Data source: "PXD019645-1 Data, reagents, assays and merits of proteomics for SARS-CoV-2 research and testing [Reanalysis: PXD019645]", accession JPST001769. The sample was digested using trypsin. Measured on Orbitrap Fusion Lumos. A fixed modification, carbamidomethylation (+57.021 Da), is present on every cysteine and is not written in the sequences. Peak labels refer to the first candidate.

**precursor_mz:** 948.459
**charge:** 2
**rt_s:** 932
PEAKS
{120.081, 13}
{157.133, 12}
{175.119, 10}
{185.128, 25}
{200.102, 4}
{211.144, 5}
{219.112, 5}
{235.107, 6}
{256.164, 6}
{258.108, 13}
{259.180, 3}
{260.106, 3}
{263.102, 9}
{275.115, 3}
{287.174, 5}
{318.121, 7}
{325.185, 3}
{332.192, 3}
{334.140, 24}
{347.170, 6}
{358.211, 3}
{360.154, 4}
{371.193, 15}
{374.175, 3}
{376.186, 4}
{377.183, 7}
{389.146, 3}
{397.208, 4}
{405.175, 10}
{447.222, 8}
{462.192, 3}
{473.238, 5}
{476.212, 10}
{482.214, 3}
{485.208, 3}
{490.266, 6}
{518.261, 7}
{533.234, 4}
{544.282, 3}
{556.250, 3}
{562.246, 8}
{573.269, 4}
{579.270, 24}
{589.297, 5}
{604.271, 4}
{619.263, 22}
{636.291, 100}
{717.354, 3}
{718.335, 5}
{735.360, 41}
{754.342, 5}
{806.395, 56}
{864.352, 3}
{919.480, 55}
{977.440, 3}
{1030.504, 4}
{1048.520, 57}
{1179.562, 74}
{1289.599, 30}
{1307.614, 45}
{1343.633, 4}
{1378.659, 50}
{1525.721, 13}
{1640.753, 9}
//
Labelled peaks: 175.119 (y1 +R), 482.214 (y3 +FC), 579.270 (y4 +P), 636.291 (y5 +G), 735.360 (y6 +V), 806.395 (y7 +A), 919.480 (y8 +L), 1048.520 (y9 +E), 1179.562 (y10 +M), 1307.614 (y11 +Q), 1378.659 (y12 +A), 1525.721 (y13 +F), 1640.753 (y14 +D), 185.128 (b2 +LA), 256.164 (b3 +A), 371.193 (b4 +D), 518.261 (b5 +F), 589.297 (b6 +A), 717.354 (b7 +Q), 977.440 (b9 +ME), 318.121 (y2-NH3), 562.246 (y4-NH3), 619.263 (y5-NH3), 718.335 (y6-NH3), 1030.504 (y9-H2O), 1289.599 (y11-H2O), 157.133 (a2), 490.266 (a5), 200.102 (int AQ), 219.112 (int FA), 235.107 (int DF-CO), 258.108 (int AAD), 260.106 (int QM), 263.102 (int DF), 325.185 (int AVGP), 334.140 (int ADF), 347.170 (int FAQ), 374.175 (int MEL), 389.146 (int QME), 405.175 (int AADF), 120.081 (F immonium)
Ranking:
- LAADFAQMELAVGPFCR | very strong
Theoretical neutral mass: 1894.9070 Da; Intensity explained: 89%; Cleavages seen: 14 of 16; Precursor neutral mass: 1894.903 Da; Residues the ladder does not order: L1-A2, F15-C16